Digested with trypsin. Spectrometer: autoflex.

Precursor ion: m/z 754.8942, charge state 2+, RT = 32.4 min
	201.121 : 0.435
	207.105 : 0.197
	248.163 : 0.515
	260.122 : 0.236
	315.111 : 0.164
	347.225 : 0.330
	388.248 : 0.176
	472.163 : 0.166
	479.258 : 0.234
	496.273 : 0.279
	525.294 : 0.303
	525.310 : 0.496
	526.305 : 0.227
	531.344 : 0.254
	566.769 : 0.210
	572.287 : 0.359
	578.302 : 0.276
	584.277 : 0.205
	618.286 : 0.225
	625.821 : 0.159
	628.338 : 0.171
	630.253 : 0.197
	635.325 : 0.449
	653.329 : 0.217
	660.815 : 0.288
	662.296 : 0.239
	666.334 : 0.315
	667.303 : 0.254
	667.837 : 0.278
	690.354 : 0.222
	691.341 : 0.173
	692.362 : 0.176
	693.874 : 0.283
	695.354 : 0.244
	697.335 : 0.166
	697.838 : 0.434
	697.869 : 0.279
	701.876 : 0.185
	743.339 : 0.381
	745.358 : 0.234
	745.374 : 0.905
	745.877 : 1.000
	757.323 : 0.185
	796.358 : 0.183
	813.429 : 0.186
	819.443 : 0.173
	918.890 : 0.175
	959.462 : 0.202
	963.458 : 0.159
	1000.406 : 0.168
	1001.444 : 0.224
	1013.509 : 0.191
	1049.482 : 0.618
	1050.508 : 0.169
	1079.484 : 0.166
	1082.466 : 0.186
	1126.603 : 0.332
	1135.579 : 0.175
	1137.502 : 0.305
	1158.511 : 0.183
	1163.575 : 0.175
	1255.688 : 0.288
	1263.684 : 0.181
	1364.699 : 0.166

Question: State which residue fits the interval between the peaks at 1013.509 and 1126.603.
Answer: The residue matching the gap of 113.094 is leucine or isoleucine (L/I), residue mass 113.084.

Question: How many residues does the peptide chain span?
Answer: The peptide is 14 residues long.

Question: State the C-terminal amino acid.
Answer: That is lysine (K).

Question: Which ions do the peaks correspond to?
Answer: 248.163 y_2; 347.225 y_3; 531.344 y_5; 819.443 y_8; 1013.509 y_10; 1126.603 y_11; 628.338 y_12++; 692.362 y_13++; 496.273 b_4; 690.354 b_6; 1049.482 b_10; 479.258 b_4-NH3

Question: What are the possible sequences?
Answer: (+26.02)-VQELGHGC(+57.02)AALVTK (good)